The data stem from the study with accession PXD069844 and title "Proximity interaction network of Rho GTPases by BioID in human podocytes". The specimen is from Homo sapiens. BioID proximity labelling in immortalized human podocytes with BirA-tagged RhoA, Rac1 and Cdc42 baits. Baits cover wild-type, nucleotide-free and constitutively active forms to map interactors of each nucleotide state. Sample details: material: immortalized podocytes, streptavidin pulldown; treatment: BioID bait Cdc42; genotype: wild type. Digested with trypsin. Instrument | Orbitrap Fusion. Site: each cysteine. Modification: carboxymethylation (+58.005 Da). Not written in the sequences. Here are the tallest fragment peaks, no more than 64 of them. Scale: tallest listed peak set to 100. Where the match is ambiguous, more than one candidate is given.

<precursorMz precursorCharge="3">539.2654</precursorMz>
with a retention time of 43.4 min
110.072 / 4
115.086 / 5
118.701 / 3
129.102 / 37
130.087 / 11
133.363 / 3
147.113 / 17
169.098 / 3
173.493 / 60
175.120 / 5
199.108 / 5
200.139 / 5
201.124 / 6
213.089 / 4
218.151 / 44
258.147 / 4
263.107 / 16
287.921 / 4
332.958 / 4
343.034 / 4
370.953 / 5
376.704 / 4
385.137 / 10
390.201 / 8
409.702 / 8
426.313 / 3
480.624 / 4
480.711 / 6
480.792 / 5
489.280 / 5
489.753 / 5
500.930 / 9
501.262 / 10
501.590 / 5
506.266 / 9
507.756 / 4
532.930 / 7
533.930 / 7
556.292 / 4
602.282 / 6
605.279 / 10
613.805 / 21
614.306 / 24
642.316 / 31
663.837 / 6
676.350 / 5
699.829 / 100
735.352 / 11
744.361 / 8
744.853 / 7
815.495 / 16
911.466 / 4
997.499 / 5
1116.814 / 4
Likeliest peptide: DGRFEGRPVPDGDAK (prob. 0.99)
Elemental formula: C68H106N22O24; Calculated monoisotopic mass: 1614.7750 Da; Matched intensity: 63%; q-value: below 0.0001; Protein match: SH3 and PX domain-containing protein 2B (SH3PXD2B, A1X283); Protein's organism: Homo sapiens; Residues whose order the peaks leave open: G2-E5, G6-R7, P8-V9
Peak labels: y(1) (147.113); y(2) (218.151); y(4) (390.201); y(6) (602.282); y(10)²⁺ (506.266); y(14)³⁺ (500.930); b(5) (605.279); b(7)²⁺ (409.702); b(9)²⁺ (507.756); b(10)²⁺ (556.292); b(11)²⁺ (613.805); b(12)²⁺ (642.316); b(13)²⁺ (699.829); b(14)²⁺ (735.352); y(1)-H2O (129.102); y(1)-NH3 (130.087); y(2)-H2O (200.139); y(2)-NH3 (201.124); b(9)-NH3 (997.499); int. PD (213.089); int. PDGD (385.137); y(14)³⁺+i (501.262); b(11)²⁺+i (614.306)